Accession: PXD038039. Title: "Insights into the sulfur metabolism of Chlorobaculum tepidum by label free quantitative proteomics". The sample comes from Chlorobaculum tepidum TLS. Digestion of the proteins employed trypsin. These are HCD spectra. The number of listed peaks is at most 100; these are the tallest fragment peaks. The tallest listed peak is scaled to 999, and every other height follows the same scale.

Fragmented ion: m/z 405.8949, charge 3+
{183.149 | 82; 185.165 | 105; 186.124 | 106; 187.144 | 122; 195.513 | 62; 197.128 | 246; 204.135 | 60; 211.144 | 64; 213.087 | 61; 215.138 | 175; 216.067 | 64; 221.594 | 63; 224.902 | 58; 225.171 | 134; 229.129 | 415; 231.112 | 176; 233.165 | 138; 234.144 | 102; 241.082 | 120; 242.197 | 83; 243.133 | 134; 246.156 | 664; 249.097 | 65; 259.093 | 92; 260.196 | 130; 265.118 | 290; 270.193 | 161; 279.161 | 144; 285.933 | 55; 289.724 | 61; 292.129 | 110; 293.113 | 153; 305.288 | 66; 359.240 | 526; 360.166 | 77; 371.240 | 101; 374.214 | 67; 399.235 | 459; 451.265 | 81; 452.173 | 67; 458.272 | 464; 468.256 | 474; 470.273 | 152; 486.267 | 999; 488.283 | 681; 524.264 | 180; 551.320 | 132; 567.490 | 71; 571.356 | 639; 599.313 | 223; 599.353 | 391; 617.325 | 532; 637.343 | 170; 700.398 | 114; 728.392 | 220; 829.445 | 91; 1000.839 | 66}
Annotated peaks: 246.156 y2 | 359.240 y3 | 488.283 y4 | 617.325 y5 | 270.193 b2 | 399.235 b3 | 486.267 b4 | 599.353 b5 | 728.392 b6 | 229.129 y2-17 | 470.273 y4-18 | 599.313 y5-18 | 468.256 b4-18 | 242.197 a2 | 371.240 a3 | 458.272 a4 | 571.356 a5 | 700.398 a6 | 215.138 int LE-28 | 241.082 int EE-18 | 243.133 int LE | 259.093 int EE
Suggested sequence: RLESLEEIAR
Chance of being right: 99%
Mods: none; Error: +0.8 ppm; Matched intensity: 68%; Bond coverage: 7 of 9; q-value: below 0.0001; Source protein: Ribonuclease Y (rny, Q8KEF5); Location: 448-457; Taxon: Chlorobaculum tepidum; Precursor neutral mass: 1214.663 Da